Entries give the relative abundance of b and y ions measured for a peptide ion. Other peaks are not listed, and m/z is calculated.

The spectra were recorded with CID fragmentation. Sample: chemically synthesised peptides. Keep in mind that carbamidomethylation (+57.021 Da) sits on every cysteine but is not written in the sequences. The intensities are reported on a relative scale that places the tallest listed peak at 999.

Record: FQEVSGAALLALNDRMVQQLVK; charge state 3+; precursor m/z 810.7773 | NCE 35
244.17,2 (y4++)
246.18,1 (y2+)
276.13,73 (b2+)
308.19,1 (y5++)
359.27,2 (y3+)
405.18,53 (b3+)
423.25,4 (y7++)
487.32,17 (y4+)
501.30,5 (y8++)
504.25,36 (b4+)
558.81,1 (y9++)
591.28,14 (b5+)
615.83,8 (y10++)
648.30,5 (b6+)
672.38,16 (y11++)
707.90,36 (y12++)
714.45,11 (y6+)
764.44,41 (y13++)
790.37,11 (b8+)
793.42,21 (b15++)
820.98,25 (y14++)
845.49,1 (y7+)
856.50,59 (y15++)
858.94,5 (b16++)
892.02,41 (y16++)
903.46,12 (b9+)
908.47,3 (b17++)
920.53,217 (y17++)
964.04,498 (y18++)
972.50,1 (b18++)
1001.59,10 (y8+)
1013.58,325 (y19++)
1016.54,13 (b10+)
1078.10,999 (y20++)
1087.58,4 (b11+)
1093.08,5 (b20++)
1116.62,2 (y9+)
1142.13,9 (y21++)
1142.61,9 (b21++)
1200.66,1 (b12+)
1230.66,1 (y10+)
1314.71,1 (b13+)
1343.75,1 (y11+)
1414.78,1 (y12+)
1429.73,2 (b14+)
1783.03,1 (y16+)

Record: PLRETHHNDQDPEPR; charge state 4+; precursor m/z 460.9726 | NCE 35
136.59,1 (y2++)
175.12,6 (y1+)
184.13,1 (b3++)
201.11,1 (y3++)
245.47,1 (b6+++)
249.64,188 (y4++)
272.17,128 (y2+)
299.17,1 (b5++)
307.15,16 (y5++)
329.17,3 (b8+++)
367.51,43 (b9+++)
367.70,43 (b6++)
371.18,9 (y6++)
401.21,53 (y3+)
410.20,100 (b10+++)
415.52,3 (y10+++)
436.23,11 (b7++)
448.54,999 (b11+++)
449.20,999 (y11+++)
480.89,26 (b12+++)
492.22,1 (y12+++)
493.25,7 (b8++)
496.29,8 (b4+)
498.27,256 (y4+)
523.91,101 (b13+++)
544.25,1 (y13+++)
550.77,55 (b9++)
556.26,1 (b14+++)
581.94,2 (y14+++)
613.29,25 (y5+)
614.79,32 (b10++)
672.31,300 (b11++)
673.30,109 (y11++)
720.83,12 (b12++)
734.39,2 (b6+)
741.35,3 (y6+)
785.36,4 (b13++)
856.38,1 (y7+)
871.45,1 (b7+)
872.41,1 (y14++)
1100.52,1 (b9+)

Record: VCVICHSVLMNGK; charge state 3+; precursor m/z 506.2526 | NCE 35
147.11,1 (y1+)
204.13,2 (y2+)
225.11,1 (y4++)
260.11,99 (b2+)
281.65,4 (y5++)
318.18,8 (y3+)
331.19,4 (y6++)
359.17,35 (b3+)
374.70,6 (y7++)
385.18,16 (b6++)
428.69,18 (b7++)
443.23,17 (y8++)
449.22,27 (y4+)
472.26,16 (b4+)
478.23,27 (b8++)
523.25,83 (y9++)
534.77,13 (b9++)
562.30,56 (y5+)
579.79,320 (y10++)
600.29,3 (b10++)
629.33,999 (y11++)
632.29,31 (b5+)
657.31,3 (b11++)
661.37,35 (y6+)
685.82,11 (b12++)
709.34,278 (y12++)
748.40,21 (y7+)
769.35,5 (b6+)
856.38,7 (b7+)
885.46,13 (y8+)
955.45,3 (b8+)
1045.49,4 (y9+)
1068.53,1 (b9+)
1158.58,1 (y10+)
1199.57,1 (b10+)

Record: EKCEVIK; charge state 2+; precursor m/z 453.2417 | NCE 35
147.11,247 (y1+)
258.14,72 (b2+)
260.20,112 (y2+)
274.11,10 (b4++)
324.67,81 (y5++)
359.27,288 (y3+)
380.19,36 (b6++)
388.72,790 (y6++)
418.18,241 (b3+)
488.31,193 (y4+)
547.22,174 (b4+)
646.29,69 (b5+)
648.34,999 (y5+)
759.37,267 (b6+)
776.43,40 (y6+)